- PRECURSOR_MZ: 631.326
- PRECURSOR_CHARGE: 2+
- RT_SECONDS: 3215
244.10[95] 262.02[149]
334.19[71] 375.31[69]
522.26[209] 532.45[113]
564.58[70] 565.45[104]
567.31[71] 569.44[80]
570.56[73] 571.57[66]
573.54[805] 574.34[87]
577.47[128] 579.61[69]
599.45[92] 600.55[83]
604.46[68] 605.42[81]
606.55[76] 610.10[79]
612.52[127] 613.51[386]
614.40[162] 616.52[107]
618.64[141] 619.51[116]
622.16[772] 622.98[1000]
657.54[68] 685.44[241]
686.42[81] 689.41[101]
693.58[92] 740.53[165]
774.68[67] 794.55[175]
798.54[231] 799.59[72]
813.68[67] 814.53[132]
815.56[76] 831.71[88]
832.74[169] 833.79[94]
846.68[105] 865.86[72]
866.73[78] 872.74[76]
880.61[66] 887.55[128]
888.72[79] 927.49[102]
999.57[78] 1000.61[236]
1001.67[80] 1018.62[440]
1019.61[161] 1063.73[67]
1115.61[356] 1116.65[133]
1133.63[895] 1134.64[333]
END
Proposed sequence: KDGYLYFLDK - confident
Elemental formula: C61H88N12O17; Matched intensity: 44%; Bond coverage: 8 of 9; Precursor neutral mass: 1260.637 Da
Peak identities:
b2: 244.10
y3: 375.31
y4: 522.26
y9++: 567.31
b5: 577.47
prec-H2O++: 622.16
y5: 685.44
y5 M+1: 686.42
b6: 740.53
y6: 798.54
y6 M+1: 799.59
b7: 887.55
b7 M+1: 888.72
b8: 1000.61
b8 M+1: 1001.67
y8: 1018.62
y8 M+1: 1019.61
b9: 1115.61
y9: 1133.63
y9 M+1: 1134.64

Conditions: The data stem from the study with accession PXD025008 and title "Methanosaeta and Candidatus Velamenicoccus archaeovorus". Sample conditions: run type: fraction series; organism: Methanosaeta and Candidatus Velamenicoccus archaeovorus (enrichment culture); material: cells; medium: methanogenic medium with limonene as carbon source; fraction: gel slice 10. Peptides were produced with trypsin as the protease. The peptide ions were fragmented by CID; the mass spectrometer was LTQ Orbitrap Velos. The fragment scans are low resolution (about ±0.5 m/z).